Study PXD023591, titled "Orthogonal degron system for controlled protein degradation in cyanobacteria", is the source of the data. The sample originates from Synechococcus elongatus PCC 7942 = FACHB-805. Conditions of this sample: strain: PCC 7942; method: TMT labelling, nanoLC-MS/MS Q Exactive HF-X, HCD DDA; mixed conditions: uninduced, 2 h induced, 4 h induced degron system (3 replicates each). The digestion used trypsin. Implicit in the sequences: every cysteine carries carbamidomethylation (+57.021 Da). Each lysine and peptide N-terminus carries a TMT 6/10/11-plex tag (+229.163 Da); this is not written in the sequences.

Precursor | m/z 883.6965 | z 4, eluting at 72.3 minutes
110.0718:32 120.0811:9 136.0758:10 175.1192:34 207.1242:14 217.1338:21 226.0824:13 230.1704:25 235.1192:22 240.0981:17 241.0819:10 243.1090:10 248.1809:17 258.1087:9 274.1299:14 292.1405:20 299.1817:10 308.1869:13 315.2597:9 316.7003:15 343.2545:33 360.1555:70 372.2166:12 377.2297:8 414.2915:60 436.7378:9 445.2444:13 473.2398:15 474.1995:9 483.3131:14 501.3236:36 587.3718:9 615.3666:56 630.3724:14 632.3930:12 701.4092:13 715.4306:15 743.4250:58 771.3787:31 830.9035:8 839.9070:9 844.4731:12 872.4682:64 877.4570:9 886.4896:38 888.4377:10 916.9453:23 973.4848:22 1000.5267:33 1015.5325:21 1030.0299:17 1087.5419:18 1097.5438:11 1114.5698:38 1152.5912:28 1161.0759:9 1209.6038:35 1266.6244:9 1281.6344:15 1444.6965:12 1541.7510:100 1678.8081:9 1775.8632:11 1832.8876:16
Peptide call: IASNQEQNPFDILGPHPYEHEGQAGWVIR (prob. 0.99)
Modified residues: only the fixed ones
Calculated mass: 3530.7534 Da
Share of listed intensity explained: 87%
From protein: 1,4-alpha-glucan branching enzyme GlgB (glgB, P16954)
Observed mass: 3530.757 Da
Order not fixed by the main ion series: G22-Q23, G25-I28
Fragment assignments: 1541.7510 is y13, 360.1555 is int. PFD, 872.4682 is b6, 414.2915 is b2, 743.4250 is b5, 615.3666 is b4, 886.4896 is y8, 1114.5698 is b8, 501.3236 is b3, 1209.6038 is y21(2+), 175.1192 is y1, 343.2545 is b1, 1000.5267 is b7, 110.0718 is imm(H), 771.3787 is y13(2+), 1152.5912 is y10, 230.1704 is intact tag, 916.9453 is y16(2+), 973.4848 is y17(2+), 235.1192 is int. PH, 1015.5325 is y9, 292.1405 is int. GPH, 1087.5419 is y19(2+), 1030.0299 is y18(2+), 240.0981 is int. QE-H2O, 1832.8876 is y16, 473.2398 is int. PFDI, 715.4306 is a5, 1281.6344 is y11, 483.3131 is b3-H2O, 630.3724 is y5, 207.1242 is int. PH-CO, 701.4092 is y6, 844.4731 is a6, 1444.6965 is y12, 1097.5438 is b8-NH3, 1775.8632 is y15, 888.4377 is y15(2+), 243.1090 is int. NQ, 136.0758 is imm(Y), 474.1995 is int. NPFD, 315.2597 is a1, 1678.8081 is y14, 587.3718 is a4, 1161.0759 is y20(2+), 120.0811 is imm(F), 258.1087 is int. QE, 1266.6244 is y22(2+), 839.9070 is y14(2+), 830.9035 is y14-H2O(2+)